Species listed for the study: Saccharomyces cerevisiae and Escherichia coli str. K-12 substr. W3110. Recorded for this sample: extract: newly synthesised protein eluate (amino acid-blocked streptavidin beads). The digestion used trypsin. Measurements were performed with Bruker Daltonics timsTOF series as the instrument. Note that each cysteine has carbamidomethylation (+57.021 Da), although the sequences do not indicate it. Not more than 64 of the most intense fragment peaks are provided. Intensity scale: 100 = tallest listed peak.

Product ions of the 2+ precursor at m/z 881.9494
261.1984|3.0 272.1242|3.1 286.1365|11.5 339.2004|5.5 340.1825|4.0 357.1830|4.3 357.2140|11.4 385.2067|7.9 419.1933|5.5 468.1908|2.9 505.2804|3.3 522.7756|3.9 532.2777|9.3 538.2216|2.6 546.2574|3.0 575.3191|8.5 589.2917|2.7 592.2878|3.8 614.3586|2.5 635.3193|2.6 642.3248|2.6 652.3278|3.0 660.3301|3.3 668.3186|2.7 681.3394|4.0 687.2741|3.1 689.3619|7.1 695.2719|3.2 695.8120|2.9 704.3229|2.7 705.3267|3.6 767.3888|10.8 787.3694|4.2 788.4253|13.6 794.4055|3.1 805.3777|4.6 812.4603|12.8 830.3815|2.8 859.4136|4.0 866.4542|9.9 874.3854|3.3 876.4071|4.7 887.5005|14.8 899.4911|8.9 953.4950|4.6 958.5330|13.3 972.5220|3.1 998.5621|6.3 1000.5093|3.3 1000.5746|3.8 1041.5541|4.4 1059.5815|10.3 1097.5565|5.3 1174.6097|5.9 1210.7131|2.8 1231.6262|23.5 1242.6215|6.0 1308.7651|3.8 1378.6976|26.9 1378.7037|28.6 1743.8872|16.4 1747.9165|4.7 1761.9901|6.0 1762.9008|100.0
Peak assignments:
| m/z | ion |
|---|---|
| 575.32 | y4 |
| 689.36 | y5 +N |
| 788.43 | y6 +V |
| 887.50 | y7 +V |
| 958.53 | y8 +A |
| 1059.58 | y9 +T |
| 1174.61 | y10 +D |
| 1231.63 | y11 +G |
| 1378.70 | y12 +F |
| 286.14 | b3 +IDG |
| 385.21 | b4 +V |
| 532.28 | b5 +F |
| 589.29 | b6 +G |
| 704.32 | b7 +D |
| 805.38 | b8 +T |
| 876.41 | b9 +A |
| 681.34 | y12-17(2+) |
| 787.37 | b8-18 |
| 357.21 | a4 |
| 1762.90 | parent |
| 272.12 | DGV internal |
| 419.19 | DGVF internal |
Putative IDs: {"IDGVFGDTAVVNEWLK": 0.99}
Modifications: none | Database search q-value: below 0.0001 | From protein: ABC transporter arginine-binding protein 1 (artJ, P30860) | Species: Escherichia coli | Observed mass: 1761.884 Da